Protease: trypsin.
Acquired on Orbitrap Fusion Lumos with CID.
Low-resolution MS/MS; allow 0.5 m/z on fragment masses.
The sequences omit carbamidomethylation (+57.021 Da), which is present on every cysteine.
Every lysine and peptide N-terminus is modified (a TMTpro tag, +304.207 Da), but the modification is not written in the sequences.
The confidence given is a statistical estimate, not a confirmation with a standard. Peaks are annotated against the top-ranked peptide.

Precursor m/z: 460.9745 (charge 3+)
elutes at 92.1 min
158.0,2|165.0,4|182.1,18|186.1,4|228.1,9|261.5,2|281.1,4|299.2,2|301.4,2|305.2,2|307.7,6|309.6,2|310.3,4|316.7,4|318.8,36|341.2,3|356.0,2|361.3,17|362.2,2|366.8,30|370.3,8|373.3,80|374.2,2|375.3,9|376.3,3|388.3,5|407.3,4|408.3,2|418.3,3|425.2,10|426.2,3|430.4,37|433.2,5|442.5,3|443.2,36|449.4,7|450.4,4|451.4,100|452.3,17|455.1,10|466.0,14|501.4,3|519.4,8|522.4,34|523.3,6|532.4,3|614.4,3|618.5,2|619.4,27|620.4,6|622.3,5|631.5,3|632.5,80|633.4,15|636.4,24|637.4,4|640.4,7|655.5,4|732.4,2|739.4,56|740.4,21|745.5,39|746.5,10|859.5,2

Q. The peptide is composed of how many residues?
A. The peptide is 7 residues long.

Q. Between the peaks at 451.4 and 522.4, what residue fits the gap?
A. Between the peaks lies a gap of 71.0, matching alanine (A), for which the residue mass is 71.0.

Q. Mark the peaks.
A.
- 318.8: y3(2+)
- 373.3: b4(2+)
- 375.3: y4(2+)
- 418.3: b1
- 430.4: b5(2+)
- 451.4: y1
- 452.3: y1 isotope
- 455.1: parent-18(3+)
- 466.0: b6(2+)
- 501.4: b2-18
- 519.4: b2
- 522.4: y2
- 523.3: y2 isotope
- 614.4: b3-18
- 619.4: y3-17
- 620.4: y3-17 isotope
- 632.5: b3
- 633.4: b3 isotope
- 636.4: y3
- 637.4: y3 isotope
- 745.5: b4
- 746.5: b4 isotope
- 859.5: b5

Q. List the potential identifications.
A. LTLLNAK (prob. 99%)

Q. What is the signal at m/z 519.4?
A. The signal at m/z 519.4 corresponds to b2, namely the first 2 residues (LT), charge 1+.

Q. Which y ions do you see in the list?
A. y1, y2, y3 and y4.

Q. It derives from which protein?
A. Mimecan (Ogn, A0ABK0M5J2), residues 295 to 301.

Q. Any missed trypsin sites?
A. No, none.